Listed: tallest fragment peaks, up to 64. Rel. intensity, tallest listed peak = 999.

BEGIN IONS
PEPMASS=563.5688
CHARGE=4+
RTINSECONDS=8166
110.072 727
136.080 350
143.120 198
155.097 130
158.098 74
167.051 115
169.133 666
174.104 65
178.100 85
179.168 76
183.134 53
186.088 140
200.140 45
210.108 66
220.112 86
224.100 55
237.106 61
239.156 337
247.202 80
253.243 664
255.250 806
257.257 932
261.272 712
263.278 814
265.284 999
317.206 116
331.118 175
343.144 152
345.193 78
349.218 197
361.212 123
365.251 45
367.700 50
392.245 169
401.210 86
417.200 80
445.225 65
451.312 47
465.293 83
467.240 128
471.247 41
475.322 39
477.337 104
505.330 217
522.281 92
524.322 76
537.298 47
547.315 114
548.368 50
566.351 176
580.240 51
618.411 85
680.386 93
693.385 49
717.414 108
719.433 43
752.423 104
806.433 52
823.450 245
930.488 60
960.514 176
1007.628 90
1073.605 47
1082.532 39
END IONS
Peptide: (tmtpro)-SLLEAVNFLHANNIVHR
How sure: 0.99
Other possibilities: n/a
Modified residues: a TMTpro tag on the N-terminus; Formula: C95[13C]7H164N28[15N]2O27; Calculated monoisotopic mass: 2250.2558 Da; Share of listed intensity explained: 17%; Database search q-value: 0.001; Order not fixed by the main ion series: E4-F8, I14-R17
Fragment matches: {"y4": 524.322, "y6": 752.423, "y7": 823.450, "y8": 960.514, "y9": 1073.605, "y9^2+": 537.298, "b1": 392.245, "b2": 505.330, "b3": 618.411, "y7-17": 806.433, "a2": 477.337, "Imm-H": 110.072}

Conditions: Sample origin: Cricetulus griseus. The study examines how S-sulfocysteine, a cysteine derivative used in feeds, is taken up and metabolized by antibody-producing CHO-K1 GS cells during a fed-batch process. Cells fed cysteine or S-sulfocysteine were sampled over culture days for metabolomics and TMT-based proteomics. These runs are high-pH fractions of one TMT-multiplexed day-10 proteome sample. The sample: run type: fraction series; strain: CHO-K1 GS; material: cells; extract: tryptic peptides, high pH reversed-phase fraction; fraction: fraction 4. Proteins were subjected to digestion with trypsin. These spectra were measured on timsTOF Pro.